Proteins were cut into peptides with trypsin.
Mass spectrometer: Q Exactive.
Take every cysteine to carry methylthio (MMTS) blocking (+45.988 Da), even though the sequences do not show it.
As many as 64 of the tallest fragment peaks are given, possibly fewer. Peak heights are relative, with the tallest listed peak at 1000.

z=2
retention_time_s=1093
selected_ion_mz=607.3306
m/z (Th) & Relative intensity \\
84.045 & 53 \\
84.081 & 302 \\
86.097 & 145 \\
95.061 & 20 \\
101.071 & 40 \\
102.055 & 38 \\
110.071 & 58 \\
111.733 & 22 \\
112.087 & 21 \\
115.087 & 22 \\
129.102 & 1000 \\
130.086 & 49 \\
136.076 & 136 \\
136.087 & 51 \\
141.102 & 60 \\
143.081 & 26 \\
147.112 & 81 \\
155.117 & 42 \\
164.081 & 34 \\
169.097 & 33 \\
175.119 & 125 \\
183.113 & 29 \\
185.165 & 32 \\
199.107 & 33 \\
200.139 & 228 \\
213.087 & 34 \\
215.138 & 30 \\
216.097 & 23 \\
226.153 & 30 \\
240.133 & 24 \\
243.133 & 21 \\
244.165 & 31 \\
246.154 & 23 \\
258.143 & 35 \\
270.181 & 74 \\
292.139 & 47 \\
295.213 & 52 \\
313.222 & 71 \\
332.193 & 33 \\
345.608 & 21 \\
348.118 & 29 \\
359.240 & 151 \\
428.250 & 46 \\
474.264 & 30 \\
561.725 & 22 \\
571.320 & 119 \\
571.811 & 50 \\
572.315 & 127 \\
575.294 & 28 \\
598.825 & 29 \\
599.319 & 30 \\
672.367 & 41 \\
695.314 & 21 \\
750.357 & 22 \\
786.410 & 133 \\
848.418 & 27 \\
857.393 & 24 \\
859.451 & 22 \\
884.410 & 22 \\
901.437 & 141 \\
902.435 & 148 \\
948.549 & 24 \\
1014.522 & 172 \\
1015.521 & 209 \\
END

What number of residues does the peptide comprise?
The peptide has 11 residues.

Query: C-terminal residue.
Arginine, R.

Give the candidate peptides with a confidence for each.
{"AKLDNTPDLAR": "firm"}

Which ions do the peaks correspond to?
175.119 y1, 246.154 y2, 359.240 y3, 474.264 y4, 571.320 y5, 672.367 y6, 786.410 y7, 901.437 y8, 1014.522 y9, 571.811 y10(2+), 200.139 b2, 313.222 b3, 428.250 b4, 884.410 y8-NH3, 183.113 b2-NH3, 295.213 b3-H2O, 84.081 Imm-K-NH3, 86.097 Imm-L/I, 112.087 Imm-R-NH3, 902.435 y8 13C, 1015.521 y9 13C

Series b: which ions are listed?
b2, b3 and b4.

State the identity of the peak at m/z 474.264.
The ion y4 gives the peak at m/z 474.264; it corresponds to the last 4 residues (DLAR), charge 1+.

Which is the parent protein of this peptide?
Isocitrate dehydrogenase [NADP], mitochondrial-like (LOC103517980, A0A1S3DGG4), residues 49 to 59.

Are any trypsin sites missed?
1 skipped, after K2.